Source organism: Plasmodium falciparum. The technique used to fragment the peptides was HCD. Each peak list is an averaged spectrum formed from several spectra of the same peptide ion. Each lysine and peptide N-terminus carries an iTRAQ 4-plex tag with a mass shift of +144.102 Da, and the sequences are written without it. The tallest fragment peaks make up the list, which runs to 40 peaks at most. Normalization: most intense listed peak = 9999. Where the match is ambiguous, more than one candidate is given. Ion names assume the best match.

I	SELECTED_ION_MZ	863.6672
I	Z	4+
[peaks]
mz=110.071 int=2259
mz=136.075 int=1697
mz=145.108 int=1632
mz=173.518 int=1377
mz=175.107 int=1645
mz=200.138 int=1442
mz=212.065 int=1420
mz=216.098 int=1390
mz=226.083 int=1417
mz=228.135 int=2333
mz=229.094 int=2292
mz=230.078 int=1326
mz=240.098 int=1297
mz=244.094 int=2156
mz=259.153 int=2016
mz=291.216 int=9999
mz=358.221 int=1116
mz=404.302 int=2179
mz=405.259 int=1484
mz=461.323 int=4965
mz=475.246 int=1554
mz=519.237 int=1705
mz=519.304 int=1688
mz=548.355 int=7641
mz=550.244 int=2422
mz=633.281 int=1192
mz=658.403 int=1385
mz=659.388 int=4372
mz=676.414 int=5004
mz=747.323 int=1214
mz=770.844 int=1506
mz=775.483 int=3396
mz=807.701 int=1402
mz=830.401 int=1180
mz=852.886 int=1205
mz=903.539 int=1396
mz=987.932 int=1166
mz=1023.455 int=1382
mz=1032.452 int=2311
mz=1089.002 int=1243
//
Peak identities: 145.108: intact tag; 200.138: int. LN-CO; 216.098: int. QS; 226.083: int. EN-H2O; 228.135: int. LN; 229.094: int. NN; 230.078: int. ND; 244.094: int. EN; 259.153: b1; 291.216: y1; 404.302: y2; 461.323: y3; 519.237: b3; 548.355: y4; 633.281: b4; 658.403: y5-H2O; 659.388: y5-NH3; 676.414: y5; 747.323: b5; 775.483: y6; 852.886: b12^2; 903.539: y7; 987.932: b15-H2O^2; 1023.455: b16-H2O^2; 1032.452: b16^2; 1089.002: b17^2
Possible sequences: {"NMENNNNNDNNKNSSALNEEQVQSGIK": "99%"}
Modified residues: only the fixed ones; Elemental formula: C129[13C]9H227N44[15N]3O54S; Theoretical neutral mass: 3450.6395 Da; Residues whose order the peaks leave open: M2-E3, N6-K12, N13-A16, N18-E20